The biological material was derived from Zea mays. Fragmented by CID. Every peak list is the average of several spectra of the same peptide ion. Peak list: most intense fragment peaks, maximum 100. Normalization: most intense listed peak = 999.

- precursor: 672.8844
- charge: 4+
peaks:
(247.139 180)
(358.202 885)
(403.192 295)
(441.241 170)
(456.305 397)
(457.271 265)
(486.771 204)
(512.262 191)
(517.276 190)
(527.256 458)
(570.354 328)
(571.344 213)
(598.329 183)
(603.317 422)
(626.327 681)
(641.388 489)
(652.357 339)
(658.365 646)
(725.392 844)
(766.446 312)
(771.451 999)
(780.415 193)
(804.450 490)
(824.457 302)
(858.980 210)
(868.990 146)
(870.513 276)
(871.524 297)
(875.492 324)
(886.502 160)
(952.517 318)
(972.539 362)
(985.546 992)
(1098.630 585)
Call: PLGQMVVVGAPSKPLELPAYAIVPGGK
Reliability: 90%
Modifications: none | Chemical formula: C125H206N30O33S | Order taken from the database: P1-M5, G9-A10, P11-L17, P24-K27
Peak assignments:
358.202 y4
403.192 PAYA internal
457.271 y5
486.771 y10++
527.256 b5
570.354 y6
598.329 a6
626.327 b6
641.388 y7
652.357 PSKPLE internal
725.392 b7
804.450 y8
824.457 b8
858.980 b17++
868.990 y17++
875.492 y9
952.517 b10
972.539 y10